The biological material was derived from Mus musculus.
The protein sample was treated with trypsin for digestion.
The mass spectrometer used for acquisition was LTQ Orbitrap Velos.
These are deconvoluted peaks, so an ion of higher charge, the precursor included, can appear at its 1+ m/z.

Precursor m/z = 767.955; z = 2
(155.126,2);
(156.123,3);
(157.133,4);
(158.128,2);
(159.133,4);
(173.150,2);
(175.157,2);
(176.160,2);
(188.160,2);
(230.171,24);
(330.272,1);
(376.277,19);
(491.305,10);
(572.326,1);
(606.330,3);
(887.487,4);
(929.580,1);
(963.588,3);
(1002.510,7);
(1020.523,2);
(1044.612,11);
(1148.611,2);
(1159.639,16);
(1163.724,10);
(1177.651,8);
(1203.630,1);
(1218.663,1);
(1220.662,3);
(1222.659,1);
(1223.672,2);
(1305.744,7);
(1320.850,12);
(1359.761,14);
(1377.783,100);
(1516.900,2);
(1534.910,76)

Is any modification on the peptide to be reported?
Yes, the peptide bears acetylation on the N-terminus, a TMT 6/10/11-plex tag on K3, a TMT 6/10/11-plex tag on K4 and a TMT 6/10/11-plex tag on K7.

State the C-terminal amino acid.
It is lysine (K).

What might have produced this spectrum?
[Acetyl]-GDK[TMT6plex]K[TMT6plex]DDK[TMT6plex] (prob. 99%)

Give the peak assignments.
1534.910 is parent, 230.171 is whole tag, 376.277 is y1, 1159.639 is b6, 1320.850 is y5, 1044.612 is b5, 491.305 is y2, 606.330 is y3, 963.588 is y4, 572.326 is b3, 929.580 is b4